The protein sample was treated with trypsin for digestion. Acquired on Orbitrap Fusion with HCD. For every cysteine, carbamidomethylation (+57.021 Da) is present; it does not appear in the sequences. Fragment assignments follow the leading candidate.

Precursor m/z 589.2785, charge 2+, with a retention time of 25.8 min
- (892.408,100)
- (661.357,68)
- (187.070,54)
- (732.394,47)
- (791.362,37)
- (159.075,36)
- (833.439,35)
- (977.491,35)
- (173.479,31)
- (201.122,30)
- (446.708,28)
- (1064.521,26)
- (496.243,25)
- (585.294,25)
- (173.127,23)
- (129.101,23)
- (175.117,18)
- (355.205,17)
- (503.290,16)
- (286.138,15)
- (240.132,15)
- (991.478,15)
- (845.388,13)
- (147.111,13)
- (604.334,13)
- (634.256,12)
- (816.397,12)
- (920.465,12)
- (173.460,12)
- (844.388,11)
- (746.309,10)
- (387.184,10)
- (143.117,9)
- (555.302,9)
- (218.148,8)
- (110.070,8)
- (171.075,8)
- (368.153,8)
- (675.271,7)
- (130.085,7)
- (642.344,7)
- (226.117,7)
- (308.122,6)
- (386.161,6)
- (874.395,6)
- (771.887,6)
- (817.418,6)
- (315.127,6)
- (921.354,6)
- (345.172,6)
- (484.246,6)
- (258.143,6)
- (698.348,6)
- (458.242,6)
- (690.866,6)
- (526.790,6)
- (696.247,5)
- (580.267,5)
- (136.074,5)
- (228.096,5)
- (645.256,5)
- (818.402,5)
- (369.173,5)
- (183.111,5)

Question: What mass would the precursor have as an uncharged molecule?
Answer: (m/z − 1.00728) × 2 = 1176.542 Da.

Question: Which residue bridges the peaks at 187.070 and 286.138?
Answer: Taking the difference yields 99.068, in agreement with valine (V), residue mass 99.068.

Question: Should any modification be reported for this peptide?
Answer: No.

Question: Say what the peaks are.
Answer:
y1+ +R	175.117
y7+	892.408
y7++	446.708
y8+ +V	991.478
y8++	496.243
b2+ +DA	187.070
b3+ +V	286.138
b7++	369.173
y7-H2O+	874.395
a2+	159.075
a3+	258.143
precursor-H2O++	580.267
H immonium	110.070

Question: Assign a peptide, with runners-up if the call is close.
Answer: {"DAVHGAWEHR": "95%"}
Likely co-fragmented peptide: LSGSTAGTGATVR, charge 2, m/z 589.31; its peaks: b2+ 201.122, b4+ 345.172, y5+ 503.290, y6+ 604.334, y7+ 661.357, y8+ 732.394, y9+ 833.439, y11+ 977.491, y12+ 1064.521